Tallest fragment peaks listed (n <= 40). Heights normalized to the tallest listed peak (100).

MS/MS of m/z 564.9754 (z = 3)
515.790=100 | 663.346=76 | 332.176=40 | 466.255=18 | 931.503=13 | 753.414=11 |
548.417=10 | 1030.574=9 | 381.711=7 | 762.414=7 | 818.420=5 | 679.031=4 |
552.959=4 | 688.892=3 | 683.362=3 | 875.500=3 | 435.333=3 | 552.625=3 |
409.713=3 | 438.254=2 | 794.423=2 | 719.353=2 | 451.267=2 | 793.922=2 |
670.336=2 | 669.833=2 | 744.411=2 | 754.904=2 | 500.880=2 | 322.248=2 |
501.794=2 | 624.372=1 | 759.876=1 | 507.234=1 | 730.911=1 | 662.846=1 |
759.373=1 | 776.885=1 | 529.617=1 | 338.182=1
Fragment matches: 338.182 [y2], 451.267 [y3], 663.346 [y5], 332.176 [y5++], 762.414 [y6], 381.711 [y6++], 875.500 [y7], 438.254 [y7++], 754.904 [y13++], 719.353 [b7], 818.420 [b8], 931.503 [b9], 1030.574 [b10], 744.411 [y6-H2O]
Ranking:
#1 LAGWGYAVLVPDLYR: 99%
Mods: none
Precursor error: +0.5 ppm
Share of listed intensity explained: 48%
Bond coverage: 7 of 14
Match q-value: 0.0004
Observed mass: 1691.904 Da

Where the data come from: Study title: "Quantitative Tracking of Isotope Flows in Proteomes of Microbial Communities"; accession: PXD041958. The study develops a proteomic stable isotope probing method that identifies and quantifies 15N incorporation into thousands of proteins from microbial community samples. It was validated with acid mine drainage biofilm standards of known 15N enrichment and then used to follow 15N flow from established into regrowing biofilms over time. These runs are repeat injections of one dynamic SIP sample at the first time point. Recorded for this sample: organism: acid mine drainage microbial community; material: biofilm; time: time point 0; setting: laboratory bioreactor, 40 °C, aerobic. The digesting enzyme was trypsin. Setup: LTQ Orbitrap Velos, CID.